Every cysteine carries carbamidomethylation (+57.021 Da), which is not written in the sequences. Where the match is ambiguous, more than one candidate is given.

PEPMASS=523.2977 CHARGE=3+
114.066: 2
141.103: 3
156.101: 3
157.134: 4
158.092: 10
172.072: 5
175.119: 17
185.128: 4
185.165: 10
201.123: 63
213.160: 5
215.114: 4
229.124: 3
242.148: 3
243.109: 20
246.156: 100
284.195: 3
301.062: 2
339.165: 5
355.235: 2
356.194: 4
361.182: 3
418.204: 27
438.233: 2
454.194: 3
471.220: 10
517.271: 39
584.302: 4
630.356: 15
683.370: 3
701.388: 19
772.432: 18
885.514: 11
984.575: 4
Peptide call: DINGAIVLAAIVGDAR, probability 99%
Modified residues: none | Formula: C68H118N20O22 | Theoretical neutral mass: 1566.8730 Da | Cleavages seen: 11 of 15 | Observed mass: 1566.871 Da | Order not fixed by the main ion series: D1-A5
Identified fragments:
114.066: 2 [n/a]
141.103: 3 [n/a]
156.101: 3 [n/a]
157.134: 4 [AI-CO internal]
158.092: 10 [y1-NH3]
172.072: 5 [NG internal]
175.119: 17 [y1]
185.128: 4 [AI internal]
185.165: 10 [IV-CO internal]
201.123: 63 [a2]
213.160: 5 [IV internal]
215.114: 4 [n/a]
229.124: 3 [n/a]
242.148: 3 [GAI internal]
243.109: 20 [NGA internal]
246.156: 100 [y2]
284.195: 3 [AIV internal]
301.062: 2 [n/a]
339.165: 5 [n/a]
355.235: 2 [VLAA internal]
356.194: 4 [INGA internal]
361.182: 3 [y3]
418.204: 27 [y4]
438.233: 2 [n/a]
454.194: 3 [b5-NH3]
471.220: 10 [b5]
517.271: 39 [y5]
584.302: 4 [b6]
630.356: 15 [y6]
683.370: 3 [b7]
701.388: 19 [y7]
772.432: 18 [y8]
885.514: 11 [y9]
984.575: 4 [y10]

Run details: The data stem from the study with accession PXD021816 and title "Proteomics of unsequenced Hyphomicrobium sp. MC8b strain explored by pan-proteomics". Material from Hyphomicrobium sp. MC8b was analysed. Differential label-free shotgun proteomics of the unsequenced dichloromethane-degrading bacterium Hyphomicrobium sp. MC8b grown with dichloromethane or methanol as sole carbon source (five biological replicates each in the study), searched against a pan-proteome database of 13 Hyphomicrobium genomes. The aim was to identify proteins needed for dichloromethane degradation, notably the DcmA dehalogenase. Protein cleavage by trypsin. Instrument = Q Exactive HF.